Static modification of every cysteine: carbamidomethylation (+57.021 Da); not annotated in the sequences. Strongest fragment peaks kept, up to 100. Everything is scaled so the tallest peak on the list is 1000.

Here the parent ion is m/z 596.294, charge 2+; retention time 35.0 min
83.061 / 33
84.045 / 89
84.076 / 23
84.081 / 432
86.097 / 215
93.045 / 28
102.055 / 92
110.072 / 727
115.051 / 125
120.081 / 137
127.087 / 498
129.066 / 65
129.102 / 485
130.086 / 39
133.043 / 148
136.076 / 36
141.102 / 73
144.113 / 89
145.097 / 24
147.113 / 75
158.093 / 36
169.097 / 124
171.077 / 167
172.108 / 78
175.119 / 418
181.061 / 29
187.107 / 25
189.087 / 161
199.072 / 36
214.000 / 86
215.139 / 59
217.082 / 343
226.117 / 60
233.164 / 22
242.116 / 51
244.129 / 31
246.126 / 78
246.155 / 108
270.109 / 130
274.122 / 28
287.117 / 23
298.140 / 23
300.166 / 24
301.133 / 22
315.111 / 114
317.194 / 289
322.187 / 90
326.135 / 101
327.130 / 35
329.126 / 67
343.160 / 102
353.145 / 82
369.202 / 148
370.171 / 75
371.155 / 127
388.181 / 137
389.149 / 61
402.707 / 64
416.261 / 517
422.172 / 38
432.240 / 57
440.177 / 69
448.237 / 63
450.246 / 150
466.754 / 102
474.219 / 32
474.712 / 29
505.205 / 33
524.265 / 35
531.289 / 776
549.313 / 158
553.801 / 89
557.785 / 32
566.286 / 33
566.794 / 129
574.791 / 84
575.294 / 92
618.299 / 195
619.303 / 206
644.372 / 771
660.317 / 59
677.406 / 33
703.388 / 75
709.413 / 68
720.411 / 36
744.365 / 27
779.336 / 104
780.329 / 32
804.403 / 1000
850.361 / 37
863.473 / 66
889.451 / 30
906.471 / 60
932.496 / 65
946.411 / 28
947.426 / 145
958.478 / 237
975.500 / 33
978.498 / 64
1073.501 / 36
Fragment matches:
mz,ion
175.119,y1 +R
246.155,y2 +A
317.194,y3 +A
416.261,y4 +V
531.289,y5 +D
644.372,y6 +I
804.403,y7 +C
402.707,y7(2+)
975.500,y8 +K[Carbamyl]
217.082,b2 +TD
388.181,b3 +K[Carbamyl]
158.093,y1-NH3
300.166,y3-NH3
958.478,y8-NH3
1073.501,y9-NH3
199.072,b2-H2O
370.171,b3-H2O
371.155,b3-NH3
189.087,a2
246.126,internal-CI-CO
274.122,internal-CI
389.149,internal-CID
86.097,imm(L/I)
133.043,imm(C(cam))
Sequences that fit: {"TDK[Carbamyl]CIDVAAR": "fairly confident, 90%"}
Chemical formula: C47H82N16O18S
Calculated mass: 1190.5714 Da
Explained intensity: 44%
Bonds covered: 8 of 9
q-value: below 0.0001
Protein: C-type lectin domain-containing protein (DPMN_160542, A0A9D4ENN9)
Location: 323-332
Organism: Dreissena polymorpha
Order not fixed by the main ion series: T1-D2

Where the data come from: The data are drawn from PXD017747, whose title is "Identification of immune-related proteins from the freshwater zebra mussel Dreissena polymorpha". Sample source (organism): Dreissena polymorpha. Peptides were produced with trypsin as the protease. The instrument was Q Exactive HF.